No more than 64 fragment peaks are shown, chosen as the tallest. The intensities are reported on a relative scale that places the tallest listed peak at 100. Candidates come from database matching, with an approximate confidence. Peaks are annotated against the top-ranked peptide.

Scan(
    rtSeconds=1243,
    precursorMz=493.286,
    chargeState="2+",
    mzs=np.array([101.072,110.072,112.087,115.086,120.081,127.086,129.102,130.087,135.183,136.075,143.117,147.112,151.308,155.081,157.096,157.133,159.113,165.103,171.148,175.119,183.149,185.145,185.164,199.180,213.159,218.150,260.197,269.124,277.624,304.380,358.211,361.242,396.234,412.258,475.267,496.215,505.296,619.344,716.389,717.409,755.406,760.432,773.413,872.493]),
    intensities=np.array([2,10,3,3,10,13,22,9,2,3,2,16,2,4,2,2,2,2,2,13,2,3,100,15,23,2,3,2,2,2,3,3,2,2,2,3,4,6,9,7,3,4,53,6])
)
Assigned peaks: [(147.112, "y1 +K"), (260.197, "y2 +L"), (361.242, "y3 +T"), (505.296, "y5 +GS"), (619.344, "y6 +N"), (716.389, "y7 +P"), (773.413, "y8 +G"), (872.493, "y9 +V"), (213.159, "b2 +LV"), (129.102, "y1-H2O"), (130.087, "y1-NH3"), (755.406, "y8-H2O"), (185.164, "a2"), (127.086, "internal GP-CO"), (155.081, "internal GP"), (157.096, "internal VG"), (269.124, "internal GPN")]
Likeliest peptide: LVGPNGSTLK
Assignment confidence: 0.99
Mods: none
Intensity explained: 73%
Bonds covered: 8 of 9
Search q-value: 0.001
Source protein: KRR1 small subunit processome component (PCOR1329_LOCUS79514, A0ABN9XTH0)
Protein positions: 184-193
Neutral mass: 984.557 Da

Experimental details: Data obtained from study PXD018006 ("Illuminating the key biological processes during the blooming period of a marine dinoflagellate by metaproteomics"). The biological material was derived from Prorocentrum donghaiense. Sample details: material: cells (field phytoplankton); setting: coastal sea, dinoflagellate bloom area; extract: tryptic peptides, high-pH reversed-phase fraction. Protein cleavage by trypsin. The fragmentation method was HCD, and the measurements were made on Q Exactive HF.